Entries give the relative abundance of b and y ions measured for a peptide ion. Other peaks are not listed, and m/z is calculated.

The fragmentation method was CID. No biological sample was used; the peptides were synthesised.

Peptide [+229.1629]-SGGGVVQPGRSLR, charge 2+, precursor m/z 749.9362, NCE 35
• 288.20 = 40 [y2]
• 317.20 = 80 [b1]
• 374.22 = 60 [b2]
• 375.24 = 110 [y3]
• 431.25 = 50 [b3]
• 488.27 = 160 [b4]
• 506.31 = 10 [y9(2+)]
• 531.34 = 30 [y4]
• 534.82 = 20 [y10(2+)]
• 562.82 = 240 [b10(2+)]
• 563.33 = 30 [y11(2+)]
• 587.34 = 400 [b5]
• 588.36 = 120 [y5]
• 591.84 = 80 [y12(2+)]
• 606.34 = 160 [b11(2+)]
• 662.88 = 700 [b12(2+)]
• 685.41 = 370 [y6]
• 686.40 = 760 [b6]
• 813.47 = 130 [y7]
• 814.46 = 1000 [b7]
• 911.51 = 10 [b8]
• 912.54 = 110 [y8]
• 968.54 = 60 [b9]
• 1011.61 = 20 [y9]
• 1068.63 = 30 [y10]
• 1124.64 = 110 [b10]
• 1125.65 = 80 [y11]
• 1182.67 = 50 [y12]
• 1211.67 = 60 [b11]
• 1324.75 = 360 [b12]

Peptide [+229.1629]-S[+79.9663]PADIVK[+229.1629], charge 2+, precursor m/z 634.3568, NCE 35
• 376.28 = 130 [y1]
• 397.17 = 370 [b1]
• 475.34 = 120 [y2]
• 565.26 = 50 [b3]
• 588.43 = 420 [y3]
• 680.29 = 300 [b4]
• 703.46 = 70 [y4]
• 774.49 = 10 [y5]
• 793.37 = 70 [b5]
• 871.55 = 1000 [y6]
• 892.44 = 80 [b6]

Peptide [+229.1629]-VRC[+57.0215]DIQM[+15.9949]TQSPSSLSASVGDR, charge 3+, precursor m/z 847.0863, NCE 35
• 380.70 = 500 [b4(2+)]
• 501.27 = 214 [b6(2+)]
• 533.27 = 143 [y5]
• 538.27 = 143 [y11(2+)]
• 574.79 = 71 [b7(2+)]
• 604.30 = 143 [y6]
• 625.32 = 143 [b8(2+)]
• 689.34 = 500 [b9(2+)]
• 691.34 = 428 [y7]
• 732.86 = 428 [b10(2+)]
• 760.40 = 143 [b4]
• 804.42 = 286 [y8]
• 873.48 = 71 [b5]
• 891.45 = 143 [y9]
• 924.96 = 71 [b14(2+)]
• 968.48 = 71 [b15(2+)]
• 978.49 = 143 [y10]
• 1001.54 = 71 [b6]
• 1004.00 = 71 [b16(2+)]
• 1047.51 = 71 [b17(2+)]
• 1075.54 = 1000 [y11]
• 1162.57 = 500 [y12]
• 1183.07 = 286 [b20(2+)]
• 1290.63 = 71 [y13]
• 1391.68 = 71 [y14]
• 1464.71 = 71 [b10]

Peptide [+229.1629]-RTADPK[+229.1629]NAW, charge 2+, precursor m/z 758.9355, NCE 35
• 386.27 = 30 [b1]
• 558.36 = 20 [b3]
• 564.35 = 10 [b6(2+)]
• 621.37 = 30 [b7(2+)]
• 656.89 = 120 [b8(2+)]
• 673.38 = 990 [b4]
• 844.49 = 1000 [y5]
• 1131.60 = 20 [y8]

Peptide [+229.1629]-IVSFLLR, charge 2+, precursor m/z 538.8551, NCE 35
• 175.12 = 270 [y1]
• 288.20 = 30 [y2]
• 343.25 = 360 [b1]
• 401.29 = 30 [y3]
• 442.32 = 180 [b2]
• 529.35 = 480 [b3]
• 548.36 = 50 [y4]
• 635.39 = 240 [y5]
• 676.42 = 460 [b4]
• 734.46 = 680 [y6]
• 789.51 = 1000 [b5]
• 902.59 = 530 [b6]

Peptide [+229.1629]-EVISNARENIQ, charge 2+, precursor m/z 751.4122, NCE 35
• 330.18 = 10 [y5(2+)]
• 359.21 = 730 [b1]
• 422.72 = 110 [y7(2+)]
• 458.28 = 760 [b2]
• 466.23 = 10 [y8(2+)]
• 500.29 = 30 [b7(2+)]
• 503.25 = 10 [y4]
• 522.78 = 10 [y9(2+)]
• 571.37 = 680 [b3]
• 572.31 = 130 [y10(2+)]
• 621.84 = 60 [b9(2+)]
• 658.40 = 240 [b4]
• 659.35 = 150 [y5]
• 678.38 = 60 [b10(2+)]
• 730.38 = 310 [y6]
• 772.44 = 280 [b5]
• 843.48 = 350 [b6]
• 844.43 = 330 [y7]
• 931.46 = 1000 [y8]
• 1044.54 = 950 [y9]
• 1128.62 = 10 [b8]
• 1143.61 = 790 [y10]

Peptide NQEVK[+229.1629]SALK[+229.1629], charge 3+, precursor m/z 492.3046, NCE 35
• 243.11 = 153 [b2]
• 245.18 = 42 [y2(2+)]
• 372.15 = 125 [b3]
• 376.28 = 972 [y1]
• 414.74 = 778 [b5(2+)]
• 458.26 = 389 [b6(2+)]
• 471.22 = 1000 [b4]
• 489.36 = 681 [y2]
• 502.85 = 458 [y5(2+)]
• 550.32 = 528 [b8(2+)]
• 552.38 = 389 [y6(2+)]
• 560.40 = 292 [y3]
• 616.90 = 694 [y7(2+)]
• 647.43 = 347 [y4]
• 680.93 = 28 [y8(2+)]
• 828.48 = 56 [b5]

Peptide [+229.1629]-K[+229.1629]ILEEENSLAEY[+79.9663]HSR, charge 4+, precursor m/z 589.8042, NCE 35
• 175.12 = 20 [y1]
• 262.15 = 50 [y2]
• 294.22 = 30 [b1(2+)]
• 321.62 = 100 [y4(2+)]
• 348.15 = 10 [y8(3+)]
• 350.76 = 40 [b2(2+)]
• 386.14 = 70 [y5(2+)]
• 399.21 = 80 [y3]
• 407.30 = 70 [b3(2+)]
• 421.66 = 390 [y6(2+)]
• 471.82 = 90 [b4(2+)]
• 478.21 = 80 [y7(2+)]
• 515.21 = 40 [y12(3+)]
• 521.72 = 50 [y8(2+)]
• 536.34 = 180 [b5(2+)]
• 552.90 = 70 [y13(3+)]
• 578.74 = 260 [y9(2+)]
• 600.87 = 210 [b6(2+)]
• 642.24 = 140 [y4]
• 643.26 = 100 [y10(2+)]
• 657.89 = 490 [b7(2+)]
• 699.02 = 60 [b13(3+)]
• 700.51 = 30 [b2]
• 701.40 = 1000 [b8(2+)]
• 707.79 = 20 [y11(2+)]
• 728.03 = 60 [b14(3+)]
• 757.95 = 410 [b9(2+)]
• 771.28 = 230 [y5]
• 772.31 = 120 [y12(2+)]
• 793.46 = 220 [b10(2+)]
• 813.60 = 20 [b3]
• 828.85 = 40 [y13(2+)]
• 842.32 = 530 [y6]
• 857.98 = 40 [b11(2+)]
• 955.40 = 50 [y7]
• 979.50 = 40 [b12(2+)]

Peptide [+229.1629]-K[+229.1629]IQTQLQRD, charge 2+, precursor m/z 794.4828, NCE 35
• 290.15 = 20 [y2]
• 330.18 = 20 [y5(2+)]
• 418.20 = 20 [y3]
• 465.31 = 30 [b4(2+)]
• 529.34 = 340 [b5(2+)]
• 531.29 = 90 [y4]
• 585.88 = 160 [b6(2+)]
• 587.43 = 420 [b1]
• 649.91 = 420 [b7(2+)]
• 659.35 = 80 [y5]
• 700.51 = 150 [b2]
• 727.96 = 1000 [b8(2+)]
• 760.39 = 150 [y6]
• 828.57 = 150 [b3]
• 888.45 = 140 [y7]
• 929.62 = 90 [b4]
• 1001.54 = 350 [y8]
• 1057.68 = 170 [b5]
• 1170.76 = 130 [b6]
• 1298.82 = 110 [b7]

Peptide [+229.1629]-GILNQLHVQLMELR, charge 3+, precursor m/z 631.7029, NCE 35
• 209.13 = 20 [y3(2+)]
• 287.19 = 20 [b1]
• 288.20 = 450 [y2]
• 400.28 = 170 [b2]
• 417.25 = 50 [y3]
• 503.31 = 1000 [b7(2+)]
• 513.36 = 530 [b3]
• 548.29 = 140 [y4]
• 552.84 = 300 [b8(2+)]
• 569.82 = 40 [y9(2+)]
• 627.40 = 20 [b4]
• 661.37 = 200 [y5]
• 673.41 = 290 [b10(2+)]
• 690.87 = 20 [y11(2+)]
• 738.93 = 150 [b11(2+)]
• 747.42 = 30 [y12(2+)]
• 755.46 = 420 [b5]
• 789.43 = 720 [y6]
• 803.45 = 590 [b12(2+)]
• 803.96 = 760 [y13(2+)]
• 859.99 = 100 [b13(2+)]
• 868.55 = 750 [b6]
• 888.50 = 550 [y7]
• 1005.60 = 30 [b7]
• 1025.56 = 290 [y8]
• 1104.67 = 50 [b8]
• 1138.64 = 30 [y9]

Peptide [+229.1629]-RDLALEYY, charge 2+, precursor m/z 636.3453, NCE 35
• 182.08 = 10 [y1]
• 343.21 = 140 [b4(2+)]
• 345.14 = 130 [y2]
• 386.27 = 120 [b1]
• 399.76 = 160 [b5(2+)]
• 464.28 = 1000 [b6(2+)]
• 474.19 = 30 [y3]
• 501.30 = 200 [b2]
• 545.81 = 730 [b7(2+)]
• 587.27 = 540 [y4]
• 614.38 = 180 [b3]
• 658.31 = 10 [y5]
• 685.42 = 50 [b4]
• 771.39 = 30 [y6]
• 798.50 = 130 [b5]
• 886.42 = 10 [y7]
• 927.55 = 260 [b6]
• 1090.61 = 50 [b7]

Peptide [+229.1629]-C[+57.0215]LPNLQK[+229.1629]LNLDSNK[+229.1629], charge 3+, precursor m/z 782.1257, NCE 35
• 376.28 = 282 [y1]
• 390.20 = 244 [b1]
• 460.26 = 26 [y6(2+)]
• 490.32 = 64 [y2]
• 503.28 = 269 [b2]
• 577.35 = 577 [y3]
• 600.34 = 64 [b3]
• 656.89 = 295 [b7(2+)]
• 692.38 = 141 [y4]
• 695.43 = 103 [y8(2+)]
• 713.44 = 269 [b8(2+)]
• 714.38 = 115 [b4]
• 759.46 = 231 [y9(2+)]
• 770.46 = 359 [b9(2+)]
• 805.46 = 90 [y5]
• 816.00 = 90 [y10(2+)]
• 827.46 = 218 [b5]
• 873.02 = 77 [y11(2+)]
• 884.51 = 1000 [b11(2+)]
• 919.50 = 218 [y6]
• 921.55 = 577 [y12(2+)]
• 928.03 = 179 [b12(2+)]
• 955.52 = 51 [b6]
• 978.09 = 218 [y13(2+)]
• 985.05 = 192 [b13(2+)]
• 1032.59 = 154 [y7]
• 1389.85 = 64 [y8]
• 1425.87 = 13 [b8]

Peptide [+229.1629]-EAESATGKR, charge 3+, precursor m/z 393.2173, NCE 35
• 175.12 = 238 [y1]
• 180.62 = 50 [y3(2+)]
• 231.15 = 363 [y4(2+)]
• 266.66 = 150 [y5(2+)]
• 303.21 = 100 [y2]
• 310.18 = 625 [y6(2+)]
• 359.21 = 100 [b1]
• 360.24 = 688 [y3]
• 410.22 = 75 [y8(2+)]
• 430.25 = 387 [b2]
• 461.28 = 1000 [y4]
• 502.27 = 88 [b8(2+)]
• 532.32 = 250 [y5]
• 559.29 = 962 [b3]
• 619.35 = 150 [y6]
• 646.32 = 350 [b4]
• 717.36 = 225 [b5]
• 818.41 = 12 [b6]